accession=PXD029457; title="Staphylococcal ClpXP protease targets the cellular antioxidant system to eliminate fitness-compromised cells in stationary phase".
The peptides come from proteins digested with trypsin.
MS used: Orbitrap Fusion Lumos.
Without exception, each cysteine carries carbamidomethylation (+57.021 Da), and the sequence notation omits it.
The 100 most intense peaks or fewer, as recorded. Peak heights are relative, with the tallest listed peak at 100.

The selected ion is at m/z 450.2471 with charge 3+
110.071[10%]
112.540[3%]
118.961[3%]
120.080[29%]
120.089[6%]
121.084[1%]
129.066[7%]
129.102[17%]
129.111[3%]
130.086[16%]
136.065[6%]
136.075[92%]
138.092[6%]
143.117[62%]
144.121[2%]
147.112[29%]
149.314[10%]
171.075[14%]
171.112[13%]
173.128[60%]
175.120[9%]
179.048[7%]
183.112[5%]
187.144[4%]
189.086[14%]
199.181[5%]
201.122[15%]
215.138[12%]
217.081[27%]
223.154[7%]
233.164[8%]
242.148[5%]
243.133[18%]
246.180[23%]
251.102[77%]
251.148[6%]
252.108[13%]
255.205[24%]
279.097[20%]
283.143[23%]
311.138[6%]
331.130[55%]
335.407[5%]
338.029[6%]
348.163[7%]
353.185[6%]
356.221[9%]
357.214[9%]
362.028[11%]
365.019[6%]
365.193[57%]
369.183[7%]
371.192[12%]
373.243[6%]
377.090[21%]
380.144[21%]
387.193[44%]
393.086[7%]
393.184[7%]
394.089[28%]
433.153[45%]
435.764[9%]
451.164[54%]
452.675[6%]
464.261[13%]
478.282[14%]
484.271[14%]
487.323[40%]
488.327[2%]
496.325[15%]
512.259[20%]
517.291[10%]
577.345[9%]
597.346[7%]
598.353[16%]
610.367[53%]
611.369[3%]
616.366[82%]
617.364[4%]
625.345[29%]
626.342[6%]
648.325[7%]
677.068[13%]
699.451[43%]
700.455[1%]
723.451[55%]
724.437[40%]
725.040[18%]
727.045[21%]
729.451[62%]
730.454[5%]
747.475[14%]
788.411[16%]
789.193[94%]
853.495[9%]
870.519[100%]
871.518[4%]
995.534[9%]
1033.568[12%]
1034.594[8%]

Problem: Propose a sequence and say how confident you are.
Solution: VTDYFINHIVK [99%]

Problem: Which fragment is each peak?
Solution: 870.519 y7+, 136.075 imm Y, 173.128 a2+, 365.193 internal INH, 723.451 y6+, 610.367 y5+, 147.112 y1+, 120.080 imm F, 246.180 y2+, 380.144 internal TDY, 512.259 internal FINH, 129.102 y1-H2O+, 130.086 y1-NH3+, 496.325 y4+, 201.122 b2+, 464.261 internal NHIV, 1033.568 y8+, 517.291 y8++, 110.071 imm H, 853.495 y7-NH3+, 435.764 y7++, 183.112 b2-H2O+, 871.518 y7+ M+1, 611.369 y5+ M+1, 121.084 imm F M+1

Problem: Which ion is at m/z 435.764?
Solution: The peak at m/z 435.764 comes from y7++, that is, the last 7 residues (FINHIVK), charge 2+.

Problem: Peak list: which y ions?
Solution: y1, y2, y4, y5, y6, y7 and y8.

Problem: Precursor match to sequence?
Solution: Theory gives m/z 450.2468; the error is then +0.6 ppm.